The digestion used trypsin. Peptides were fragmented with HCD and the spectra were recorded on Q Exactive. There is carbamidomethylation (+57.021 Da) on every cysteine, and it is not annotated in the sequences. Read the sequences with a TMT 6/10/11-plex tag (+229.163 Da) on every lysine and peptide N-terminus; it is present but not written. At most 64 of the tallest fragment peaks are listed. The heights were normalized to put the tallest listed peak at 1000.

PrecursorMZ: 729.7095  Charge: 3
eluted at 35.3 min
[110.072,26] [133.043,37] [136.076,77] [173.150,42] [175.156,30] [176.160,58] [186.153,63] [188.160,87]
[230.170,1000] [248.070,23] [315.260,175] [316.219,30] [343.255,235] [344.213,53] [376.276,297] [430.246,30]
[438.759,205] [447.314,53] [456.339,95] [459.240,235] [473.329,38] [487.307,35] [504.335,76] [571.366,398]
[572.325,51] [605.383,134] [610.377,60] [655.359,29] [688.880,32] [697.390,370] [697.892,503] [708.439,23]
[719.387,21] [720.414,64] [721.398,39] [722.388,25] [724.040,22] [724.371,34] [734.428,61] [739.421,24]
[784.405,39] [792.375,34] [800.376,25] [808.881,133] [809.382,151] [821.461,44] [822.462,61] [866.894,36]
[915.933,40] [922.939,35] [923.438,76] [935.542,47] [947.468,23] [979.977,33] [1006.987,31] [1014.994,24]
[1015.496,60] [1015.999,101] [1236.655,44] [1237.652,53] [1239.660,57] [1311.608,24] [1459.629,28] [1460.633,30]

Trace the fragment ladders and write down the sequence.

The precursor is at m/z 729.7095, its charge is 3+, and its neutral mass is 2186.107 Da.

Take water plus a proton (19.018) as the start and read the y series from the C-terminus:
y1 376.276: +357.258 = K(+229.16)
y2 504.335: +128.059 = Q
y3 605.383: +101.048 = T
y4 720.414: +115.031 = D
From the last y ion to the whole peptide (MH+): 1466.70 = an unresolved gap

b series (read from the N-terminus; start 1.007, a proton):
b1 343.255: +342.248 = L/I with the terminal +229.16
b2 456.339: +113.084 = L/I
b3 571.366: +115.027 = D
b4 734.428: +163.062 = Y
b5 821.461: +87.033 = S
b(n) 1311.608: +490.147 = an unresolved gap

Across the two ladders, b 1311.608 to the complement of y 720.414: 156.10 = R

Putting the steps together: LLDYS[gap 490.147]RDTQK. This is not a full sequence. Each L may be isoleucine.

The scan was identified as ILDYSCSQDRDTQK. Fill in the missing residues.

490.147 = C[+57.0215]SQD (calculated 490.148)
Calculated mass 2186.104 Da; observed 2186.107 Da.

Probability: 0.99
Identified fragments:
- imm. C(cam), 133.04
- imm. Y, 136.08
- whole tag, 230.17
- a1, 315.26
- b1, 343.26
- y1, 376.28
- y5-NH3^2+, 430.25
- y5^2+, 438.76
- b2, 456.34
- y2-NH3, 487.31
- y2, 504.34
- b3, 571.37
- y3, 605.38
- y4, 720.41
- precursor-NH3^3+, 724.04
- precursor-NH3^3+ 13C, 724.37
- b4, 734.43
- y11^2+, 808.88
- y11^2+ 13C, 809.38
- b5, 821.46
- y13^2+, 922.94
- y13^2+ 13C, 923.44
- b9, 1311.61